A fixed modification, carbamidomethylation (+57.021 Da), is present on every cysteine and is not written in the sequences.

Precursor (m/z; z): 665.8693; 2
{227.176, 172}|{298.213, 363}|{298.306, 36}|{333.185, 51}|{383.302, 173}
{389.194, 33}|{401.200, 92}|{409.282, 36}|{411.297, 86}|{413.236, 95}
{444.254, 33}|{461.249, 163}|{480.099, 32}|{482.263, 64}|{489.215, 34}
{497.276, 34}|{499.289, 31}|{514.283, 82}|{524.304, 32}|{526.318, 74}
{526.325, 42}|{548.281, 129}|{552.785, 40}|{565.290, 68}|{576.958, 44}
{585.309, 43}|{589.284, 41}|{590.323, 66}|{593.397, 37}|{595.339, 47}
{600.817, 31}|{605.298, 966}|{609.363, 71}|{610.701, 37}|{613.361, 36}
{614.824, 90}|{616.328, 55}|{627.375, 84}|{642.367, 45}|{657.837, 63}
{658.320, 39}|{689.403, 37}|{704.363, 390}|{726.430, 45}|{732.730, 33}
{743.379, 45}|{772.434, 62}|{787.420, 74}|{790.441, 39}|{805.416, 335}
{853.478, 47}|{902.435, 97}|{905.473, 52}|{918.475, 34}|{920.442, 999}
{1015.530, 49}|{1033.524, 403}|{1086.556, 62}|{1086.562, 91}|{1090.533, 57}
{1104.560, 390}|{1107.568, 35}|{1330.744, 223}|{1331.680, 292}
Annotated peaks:
333.185: y3 +ASR
461.249: y5 +GA
548.281: y6 +S
605.298: y7 +G
704.363: y8 +V
805.416: y9 +T
920.442: y10 +D
1033.524: y11 +I
1104.560: y12 +A
552.785: y12^2+
227.176: b2 +IL
298.213: b3 +A
411.297: b4 +I
526.325: b5 +D
627.375: b6 +T
726.430: b7 +V
787.420: y9-H2O
902.435: y10-H2O
1015.530: y11-H2O
1086.556: y12-H2O
600.817: y13-NH3^2+
609.363: b6-H2O
383.302: a4
401.200: AIDT internal
413.236: LAID internal
Assignment: ILAIDTVGSGAASR
Conf.: very strong
Modifications: none | Chemical formula: C56H99N17O20 | Calculated monoisotopic mass: 1329.7252 Da | Protein match: Conserved hypothetical cytosolic protein (CCNA_02249, A0A0H3C9C8) | Protein positions: 62-75 | Protein's organism: Caulobacter vibrioides | Observed mass: 1329.724 Da | Order not shown by the fragments: G10-A11, A12-R14

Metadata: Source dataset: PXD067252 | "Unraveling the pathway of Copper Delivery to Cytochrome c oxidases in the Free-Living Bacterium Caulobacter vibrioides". Taxon: Caulobacter vibrioides NA1000. Conditions of this sample: strain: NA1000; material: whole cells. Cleavage enzyme: trypsin. The peptides were measured on timsTOF Pro.